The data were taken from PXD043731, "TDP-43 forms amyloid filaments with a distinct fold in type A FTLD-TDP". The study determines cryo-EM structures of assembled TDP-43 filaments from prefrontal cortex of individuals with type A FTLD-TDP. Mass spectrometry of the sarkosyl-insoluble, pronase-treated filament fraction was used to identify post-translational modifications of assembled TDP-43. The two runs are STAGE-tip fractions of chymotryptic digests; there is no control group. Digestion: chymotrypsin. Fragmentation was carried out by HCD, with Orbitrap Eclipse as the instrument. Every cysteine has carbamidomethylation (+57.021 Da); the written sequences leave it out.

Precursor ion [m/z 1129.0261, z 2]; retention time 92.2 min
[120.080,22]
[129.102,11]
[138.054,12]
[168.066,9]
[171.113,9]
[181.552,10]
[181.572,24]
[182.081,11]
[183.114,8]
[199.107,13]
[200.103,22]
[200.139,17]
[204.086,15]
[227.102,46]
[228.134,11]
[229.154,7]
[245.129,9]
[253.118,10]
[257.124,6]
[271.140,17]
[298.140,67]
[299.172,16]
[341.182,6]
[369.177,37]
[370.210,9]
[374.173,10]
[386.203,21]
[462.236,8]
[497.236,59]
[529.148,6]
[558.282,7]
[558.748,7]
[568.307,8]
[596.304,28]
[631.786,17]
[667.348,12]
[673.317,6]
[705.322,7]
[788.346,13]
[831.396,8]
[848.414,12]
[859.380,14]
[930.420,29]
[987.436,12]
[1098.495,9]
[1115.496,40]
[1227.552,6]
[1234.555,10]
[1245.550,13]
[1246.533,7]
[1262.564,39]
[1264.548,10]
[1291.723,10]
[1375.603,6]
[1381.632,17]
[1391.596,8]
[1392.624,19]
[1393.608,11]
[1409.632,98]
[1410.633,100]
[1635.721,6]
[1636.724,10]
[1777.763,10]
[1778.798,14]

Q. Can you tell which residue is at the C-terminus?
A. Tyrosine (Y)

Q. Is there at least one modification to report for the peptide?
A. The answer is no.

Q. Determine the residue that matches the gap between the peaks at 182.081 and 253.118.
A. The step is 71.037; alanine (A) has residue mass 71.037 and matches it.

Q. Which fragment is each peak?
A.
y1 +Y	182.081
y2 +A	253.118
y8	848.414
b6	558.282
b7 +D	673.317
b8 +D	788.346
b9 +A	859.380
b10 +A	930.420
b11 +G	987.436
b12 +Q	1115.496
b13 +F	1262.564
b13++	631.786
b14 +F	1409.632
b14++	705.322
b16 +PE	1635.721
y4-H2O	462.236
y8-NH3	831.396
y13-NH3	1381.632
b13-NH3	1245.550
int. AAG	200.103
int. AGQ	257.124
int. AAQ	271.140
int. PEA	298.140
int. AQV	299.172
int. PEAA	369.177
int. AAQV	370.210
int. FPE	374.173
int. PEAAQ	497.236
int. PEAAQV	596.304
immonium F	120.080
b14 iso1	1410.633
b16 iso1	1636.724

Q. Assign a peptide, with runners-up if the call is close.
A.
- KLSGGDDDAAGQFFPEAAQVAY (confidence 99%)